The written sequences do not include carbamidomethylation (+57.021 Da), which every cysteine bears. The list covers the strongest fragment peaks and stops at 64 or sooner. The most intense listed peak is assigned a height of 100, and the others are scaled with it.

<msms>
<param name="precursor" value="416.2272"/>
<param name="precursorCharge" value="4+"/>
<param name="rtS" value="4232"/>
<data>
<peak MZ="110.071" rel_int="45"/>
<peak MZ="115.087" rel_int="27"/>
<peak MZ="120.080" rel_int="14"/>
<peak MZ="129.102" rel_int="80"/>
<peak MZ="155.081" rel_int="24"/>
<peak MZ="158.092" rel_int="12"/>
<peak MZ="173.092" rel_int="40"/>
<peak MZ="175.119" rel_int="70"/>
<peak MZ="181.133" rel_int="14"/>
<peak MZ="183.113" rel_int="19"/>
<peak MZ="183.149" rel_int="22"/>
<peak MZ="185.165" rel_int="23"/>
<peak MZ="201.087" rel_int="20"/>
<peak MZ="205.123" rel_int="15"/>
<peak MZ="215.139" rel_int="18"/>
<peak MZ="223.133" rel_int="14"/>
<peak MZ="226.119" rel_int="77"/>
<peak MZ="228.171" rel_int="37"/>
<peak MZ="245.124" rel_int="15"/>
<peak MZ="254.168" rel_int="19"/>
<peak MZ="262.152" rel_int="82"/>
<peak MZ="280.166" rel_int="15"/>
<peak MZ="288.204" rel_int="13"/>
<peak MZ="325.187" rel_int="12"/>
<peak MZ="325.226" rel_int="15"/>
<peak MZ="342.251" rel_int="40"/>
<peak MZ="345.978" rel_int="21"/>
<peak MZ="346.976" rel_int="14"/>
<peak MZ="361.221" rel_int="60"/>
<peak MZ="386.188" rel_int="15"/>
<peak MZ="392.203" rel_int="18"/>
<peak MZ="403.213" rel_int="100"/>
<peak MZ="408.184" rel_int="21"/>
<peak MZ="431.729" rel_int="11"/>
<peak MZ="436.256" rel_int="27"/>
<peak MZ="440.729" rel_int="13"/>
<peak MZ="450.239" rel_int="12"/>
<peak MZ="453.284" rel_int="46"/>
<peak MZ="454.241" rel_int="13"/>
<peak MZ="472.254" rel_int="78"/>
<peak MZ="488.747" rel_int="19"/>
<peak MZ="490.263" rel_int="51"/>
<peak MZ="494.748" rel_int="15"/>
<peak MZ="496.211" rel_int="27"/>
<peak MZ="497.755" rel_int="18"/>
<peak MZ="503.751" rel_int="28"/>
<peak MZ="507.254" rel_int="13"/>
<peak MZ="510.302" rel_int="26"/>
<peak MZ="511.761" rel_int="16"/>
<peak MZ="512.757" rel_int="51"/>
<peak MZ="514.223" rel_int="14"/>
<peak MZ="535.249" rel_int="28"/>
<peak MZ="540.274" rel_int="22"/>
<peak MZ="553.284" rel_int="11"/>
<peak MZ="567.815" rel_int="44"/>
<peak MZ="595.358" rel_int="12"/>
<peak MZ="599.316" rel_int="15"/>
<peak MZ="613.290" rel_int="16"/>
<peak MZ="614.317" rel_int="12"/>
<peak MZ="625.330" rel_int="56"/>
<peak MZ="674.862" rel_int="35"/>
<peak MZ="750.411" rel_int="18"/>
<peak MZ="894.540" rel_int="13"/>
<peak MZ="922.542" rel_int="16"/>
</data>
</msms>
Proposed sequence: AELVDDRIPLHPMR (very high, 99%)
Modifications: none
Chemical formula: C72H120N22O21S
Backbone bonds with an ion: 9 of 13
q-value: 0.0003
Protein: Acetolactate synthase large subunit IlvG (ilvG, P9WG39)
Protein positions: 354-367
Matched peaks:
imm(H) 110.071
y_1-NH3 158.092
a_2 173.092
y_1 175.119
b_2 201.087
y_3-NH3 386.188
y_3 403.213
y_11+++ 450.239
y_8++ 510.302
y_4 540.274
y_9++ 567.815
y_10++ 625.330
y_11++ 674.862
y_6 750.411

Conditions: Source species: Mycobacterium tuberculosis H37Rv. The enzyme used for digestion was trypsin. Data were collected on Orbitrap Eclipse.